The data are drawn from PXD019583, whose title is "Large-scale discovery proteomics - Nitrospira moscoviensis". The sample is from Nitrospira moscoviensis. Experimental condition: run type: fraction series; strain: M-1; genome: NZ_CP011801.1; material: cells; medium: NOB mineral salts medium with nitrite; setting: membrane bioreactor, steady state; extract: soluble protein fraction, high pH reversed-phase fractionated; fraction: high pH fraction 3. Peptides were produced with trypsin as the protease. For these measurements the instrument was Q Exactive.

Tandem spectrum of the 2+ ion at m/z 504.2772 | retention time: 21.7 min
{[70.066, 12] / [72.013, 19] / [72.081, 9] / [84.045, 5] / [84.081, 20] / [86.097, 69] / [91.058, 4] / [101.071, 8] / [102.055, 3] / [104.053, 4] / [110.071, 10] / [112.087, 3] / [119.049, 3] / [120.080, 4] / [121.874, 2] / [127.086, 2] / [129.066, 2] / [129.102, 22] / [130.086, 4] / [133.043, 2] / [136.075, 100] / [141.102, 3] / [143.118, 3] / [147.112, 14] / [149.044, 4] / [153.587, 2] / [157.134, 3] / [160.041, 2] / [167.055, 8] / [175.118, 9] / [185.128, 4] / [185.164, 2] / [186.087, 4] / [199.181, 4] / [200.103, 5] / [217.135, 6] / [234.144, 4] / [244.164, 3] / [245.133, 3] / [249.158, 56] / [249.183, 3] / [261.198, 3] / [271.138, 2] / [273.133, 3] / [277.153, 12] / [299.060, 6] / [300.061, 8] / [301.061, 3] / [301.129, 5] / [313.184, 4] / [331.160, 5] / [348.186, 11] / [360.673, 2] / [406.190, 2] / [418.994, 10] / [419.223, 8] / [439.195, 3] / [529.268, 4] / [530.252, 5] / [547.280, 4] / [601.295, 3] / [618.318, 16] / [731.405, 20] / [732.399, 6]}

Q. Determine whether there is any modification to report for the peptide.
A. No modifications to list.

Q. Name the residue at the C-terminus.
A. K, lysine.

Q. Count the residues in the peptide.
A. Its length is 9 residues.

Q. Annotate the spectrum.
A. immonium Q-NH3 (84.045), immonium K-NH3 (84.081), immonium L/I (86.097), immonium Q (101.071), y1-H2O (129.102), y1-NH3 (130.086), immonium Y (136.075), y1 (147.112), int. IA-CO (157.134), int. IA (185.128), int. AN (186.087), int. AQ (200.103), y2 (234.144), a2 (249.158), int. AQA (271.138), b2 (277.153), int. IAQ (313.184), y3-NH3 (331.160), y3 (348.186), y4 (419.223), y5-H2O (529.268), y5-NH3 (530.252), y5 (547.280), y6-NH3 (601.295), y6 (618.318), y7 (731.405)

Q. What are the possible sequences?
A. YIIAQANSK, 0.99